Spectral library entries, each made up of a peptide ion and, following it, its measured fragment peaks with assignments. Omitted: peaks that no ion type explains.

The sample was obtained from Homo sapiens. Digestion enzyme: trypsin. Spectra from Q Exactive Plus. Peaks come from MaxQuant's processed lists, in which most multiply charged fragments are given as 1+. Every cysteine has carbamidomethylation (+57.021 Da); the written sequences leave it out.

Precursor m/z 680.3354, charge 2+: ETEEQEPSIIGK
102.055 51 (a_1)
129.102 23 (y_1-H2O)
147.113 15 (y_1)
167.082 12 (PS-H2O internal)
185.092 34 (PS internal)
203.103 19 (a_2)
204.134 70 (y_2)
213.087 42 (b_2-H2O)
231.097 19 (b_2)
240.098 20 (EQ-H2O internal)
241.081 41 (EE-H2O internal)
258.109 26 (EQ internal)
259.092 20 (EE internal)
280.165 15 (PSI-H2O internal)
298.176 30 (PSI internal)
317.219 61 (y_3)
342.129 27 (b_3-H2O)
411.260 14 (PSII internal)
430.302 11 (y_4)
471.172 12 (b_4-H2O)
614.387 100 (y_6)
725.418 17 (y_7-H2O)
743.428 19 (y_7)
854.462 18 (y_8-NH3)
1000.529 13 (y_9)
ID confidence: very high